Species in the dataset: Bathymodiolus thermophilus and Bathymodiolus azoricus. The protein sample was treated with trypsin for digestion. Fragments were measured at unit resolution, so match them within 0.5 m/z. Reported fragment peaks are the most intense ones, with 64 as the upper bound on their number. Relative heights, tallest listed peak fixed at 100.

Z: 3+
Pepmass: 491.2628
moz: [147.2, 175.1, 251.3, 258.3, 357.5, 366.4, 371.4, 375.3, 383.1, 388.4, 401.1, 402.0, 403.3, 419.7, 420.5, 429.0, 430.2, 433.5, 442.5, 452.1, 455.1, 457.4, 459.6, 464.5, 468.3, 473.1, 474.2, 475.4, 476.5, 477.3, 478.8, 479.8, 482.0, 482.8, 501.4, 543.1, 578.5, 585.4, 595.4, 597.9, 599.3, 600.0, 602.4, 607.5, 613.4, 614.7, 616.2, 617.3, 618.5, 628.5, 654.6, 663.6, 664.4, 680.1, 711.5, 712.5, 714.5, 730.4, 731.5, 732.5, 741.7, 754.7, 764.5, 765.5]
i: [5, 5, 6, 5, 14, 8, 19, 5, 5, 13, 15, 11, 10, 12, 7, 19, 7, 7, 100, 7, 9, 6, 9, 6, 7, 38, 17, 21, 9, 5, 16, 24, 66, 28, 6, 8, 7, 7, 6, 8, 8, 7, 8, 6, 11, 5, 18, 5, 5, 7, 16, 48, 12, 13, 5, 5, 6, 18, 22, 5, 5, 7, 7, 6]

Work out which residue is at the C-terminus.
Residue: lysine (K).

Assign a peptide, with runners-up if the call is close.
1. IKEELGADNNIQK 99%

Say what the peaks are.
y1: 147.2
y6-H2O²⁺: 357.5
y6²⁺: 366.4
b3 or b7²⁺: 371.4
y3: 388.4
b8²⁺: 429.0
b5: 613.4
y11²⁺ or y5: 616.2
b12-H2O²⁺: 654.6
b12²⁺: 663.6
y12²⁺: 680.1
y6: 731.5
y6+i: 732.5
b7: 741.7